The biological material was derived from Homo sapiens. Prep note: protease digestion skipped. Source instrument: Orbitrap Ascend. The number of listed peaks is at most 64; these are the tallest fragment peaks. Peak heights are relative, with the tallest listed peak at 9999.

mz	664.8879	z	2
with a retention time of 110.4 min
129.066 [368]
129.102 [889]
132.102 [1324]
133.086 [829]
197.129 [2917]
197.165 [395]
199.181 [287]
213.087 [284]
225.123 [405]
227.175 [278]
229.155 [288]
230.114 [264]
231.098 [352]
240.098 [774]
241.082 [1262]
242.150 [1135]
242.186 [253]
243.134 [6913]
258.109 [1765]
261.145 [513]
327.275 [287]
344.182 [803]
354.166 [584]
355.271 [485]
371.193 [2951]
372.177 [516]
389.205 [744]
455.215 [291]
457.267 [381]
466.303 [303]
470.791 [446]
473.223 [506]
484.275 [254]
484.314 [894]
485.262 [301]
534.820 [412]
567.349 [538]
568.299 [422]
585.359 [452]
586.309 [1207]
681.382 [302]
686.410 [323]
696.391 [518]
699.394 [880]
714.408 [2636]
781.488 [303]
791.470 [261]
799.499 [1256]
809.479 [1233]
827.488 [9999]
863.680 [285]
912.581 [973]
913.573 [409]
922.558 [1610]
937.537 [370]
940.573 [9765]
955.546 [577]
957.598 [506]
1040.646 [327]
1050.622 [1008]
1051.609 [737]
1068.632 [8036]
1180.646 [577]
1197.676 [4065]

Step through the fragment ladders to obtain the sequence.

Precursor: m/z 664.8879; charge: 2+; neutral mass: 1327.761 Da.

Starting from water plus a proton (19.018), the y series reads from the C-terminus:
y1 132.102: +113.084 = L/I
y2 261.145: +129.043 = E
y3 389.205: +128.060 = Q
From: last y ion; to: whole peptide (MH+); difference: 939.56 = an open gap

Stepping through the b ions from the N-terminus, beginning from a proton (1.007):
b2 242.186: +241.179 = possibly K + L/I
b3 355.271: +113.085 = L/I
b4 484.314: +129.043 = E
b5 585.359: +101.045 = T
b6 714.408: +129.049 = E
b7 827.488: +113.080 = L/I
b8 940.573: +113.085 = L/I
b9 1068.632: +128.059 = Q
b10 1197.676: +129.044 = E
The last b ion falls 113.08 short of MH+ minus water, which corresponds to L/I

Result: <gap 241.179>LETELLQEL, incomplete where a mass is shown. Mass does not tell L from I, so L stands for either.

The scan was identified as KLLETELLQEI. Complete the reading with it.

KL weighs 241.179, for the gap of 241.179.
Its calculated mass is 1327.760 Da, and the precursor gives 1327.761.

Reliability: 99%
Ion assignments: 132.102 is y1 | 199.181 is LL-CO internal | 213.087 is ET-H2O internal | 227.175 is LL internal | 230.114 is QE-CO internal | 231.098 is ET internal | 240.098 is QE-H2O internal | 242.150 is LQ internal | 242.186 is b2 | 243.134 is y2-H2O | 258.109 is QE internal | 261.145 is y2 | 327.275 is a3 | 344.182 is LET internal | 355.271 is b3 | 371.193 is y3-H2O | 372.177 is y3-NH3 | 389.205 is y3 | 457.267 is LLET internal | 466.303 is b4-H2O | 470.791 is b8^2+ | 473.223 is LETE internal | 484.275 is y4-H2O | 484.314 is b4 | 485.262 is y4-NH3 | 534.820 is b9^2+ | 567.349 is b5-H2O | 585.359 is b5 | 686.410 is a6 | 696.391 is b6-H2O | 714.408 is b6 | 799.499 is a7 | 809.479 is b7-H2O | 827.488 is b7 | 912.581 is a8 | 922.558 is b8-H2O | 940.573 is b8 | 1050.622 is b9-H2O | 1051.609 is b9-NH3 | 1068.632 is b9 | 1180.646 is b10-NH3 | 1197.676 is b10